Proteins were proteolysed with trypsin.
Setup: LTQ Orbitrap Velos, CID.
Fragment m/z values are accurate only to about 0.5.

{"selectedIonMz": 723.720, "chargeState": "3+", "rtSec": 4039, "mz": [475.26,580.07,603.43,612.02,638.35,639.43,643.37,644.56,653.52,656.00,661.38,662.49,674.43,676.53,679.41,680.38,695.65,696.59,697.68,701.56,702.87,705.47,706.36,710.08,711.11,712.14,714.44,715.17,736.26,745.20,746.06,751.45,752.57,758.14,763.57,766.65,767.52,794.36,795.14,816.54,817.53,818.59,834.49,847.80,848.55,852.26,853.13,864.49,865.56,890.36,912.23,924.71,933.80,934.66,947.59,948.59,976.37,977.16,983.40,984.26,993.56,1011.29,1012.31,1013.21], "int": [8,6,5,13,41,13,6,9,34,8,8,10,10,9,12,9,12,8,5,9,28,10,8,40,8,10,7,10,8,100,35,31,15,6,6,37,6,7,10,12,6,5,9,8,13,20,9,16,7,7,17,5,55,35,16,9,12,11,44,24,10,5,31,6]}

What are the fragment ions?
y4 at 475.26, y5 +Y at 638.35, y6 +I at 751.45, y7 +L at 864.49, y8 +E at 993.56, y10^2 +TQ at 612.02, b7 at 834.49, b8 +I at 947.59, b11^2 +TQE at 653.52, b12^2 +L at 710.08, b13^2 +I at 766.65, b15^2 +YQ at 912.23, b17^2 +EA at 1012.31, b7-18 at 816.54, b11-18^2 at 644.56, y5 isotope at 639.43, y6 isotope at 752.57, y7 isotope at 865.56, b8 isotope at 948.59

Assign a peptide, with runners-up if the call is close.
KSYLNDLITQELIYQEAK
Confidence: very strong, 99%
Runners-up: none close

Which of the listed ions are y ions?
y4, y5, y6, y7, y8 and y10.

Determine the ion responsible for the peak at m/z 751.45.
m/z 751.45 is identified as y6, representing the last 6 residues (IYQEAK), charge 1+.